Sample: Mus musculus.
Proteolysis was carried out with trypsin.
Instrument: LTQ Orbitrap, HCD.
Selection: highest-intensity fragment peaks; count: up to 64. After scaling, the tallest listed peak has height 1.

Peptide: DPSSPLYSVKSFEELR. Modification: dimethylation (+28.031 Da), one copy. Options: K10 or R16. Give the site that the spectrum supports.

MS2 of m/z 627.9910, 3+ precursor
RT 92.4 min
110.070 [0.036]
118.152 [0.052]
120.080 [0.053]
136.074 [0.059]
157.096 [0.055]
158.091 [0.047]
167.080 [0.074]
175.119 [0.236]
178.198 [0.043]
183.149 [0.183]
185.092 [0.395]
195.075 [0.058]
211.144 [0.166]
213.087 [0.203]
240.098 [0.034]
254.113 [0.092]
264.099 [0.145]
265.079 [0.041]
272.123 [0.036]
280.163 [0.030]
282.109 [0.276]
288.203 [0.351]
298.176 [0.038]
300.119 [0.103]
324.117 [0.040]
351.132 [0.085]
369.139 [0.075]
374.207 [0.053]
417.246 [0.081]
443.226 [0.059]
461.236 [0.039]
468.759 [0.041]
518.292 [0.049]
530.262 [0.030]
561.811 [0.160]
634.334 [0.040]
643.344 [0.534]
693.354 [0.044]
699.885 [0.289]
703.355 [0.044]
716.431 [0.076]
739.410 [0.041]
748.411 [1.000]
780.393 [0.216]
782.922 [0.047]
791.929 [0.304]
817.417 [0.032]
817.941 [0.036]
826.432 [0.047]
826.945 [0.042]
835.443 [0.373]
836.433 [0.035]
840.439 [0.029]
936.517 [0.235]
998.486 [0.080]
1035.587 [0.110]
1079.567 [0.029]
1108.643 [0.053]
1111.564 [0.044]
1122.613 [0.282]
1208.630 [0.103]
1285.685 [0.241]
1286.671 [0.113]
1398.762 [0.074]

It sits on K10: DPSSPLYSVK[+28.0313]SFEELR. The fragment evidence, y(1) at 175.119, y(2) at 288.203 and y(6) at 780.393, agrees with K10 but not with R16.

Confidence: 0.90
Annotated peaks: 175.119 -> y(1), 288.203 -> y(2), 417.246 -> y(3), 693.354 -> y(5), 780.393 -> y(6), 936.517 -> y(7), 468.759 -> y(7)^2+, 1035.587 -> y(8), 518.292 -> y(8)^2+, 1122.613 -> y(9), 561.811 -> y(9)^2+, 1285.685 -> y(10), 643.344 -> y(10)^2+, 1398.762 -> y(11), 699.885 -> y(11)^2+, 748.411 -> y(12)^2+, 791.929 -> y(13)^2+, 835.443 -> y(14)^2+, 213.087 -> b(2), 300.119 -> b(3), 158.091 -> y(1)-NH3, 634.334 -> y(10)-H2O^2+, 739.410 -> y(12)-H2O^2+, 782.922 -> y(13)-H2O^2+, 826.432 -> y(14)-H2O^2+, 195.075 -> b(2)-H2O, 282.109 -> b(3)-H2O, 369.139 -> b(4)-H2O, 185.092 -> a(2), 272.123 -> a(3), 183.149 -> internal PL-CO, 211.144 -> internal PL, 280.163 -> internal SPL-H2O, 298.176 -> internal SPL, 374.207 -> internal PLY, 461.236 -> internal SPLY, 716.431 -> internal PLYSVK[+28.0313], 120.080 -> imm. F, 136.074 -> imm. Y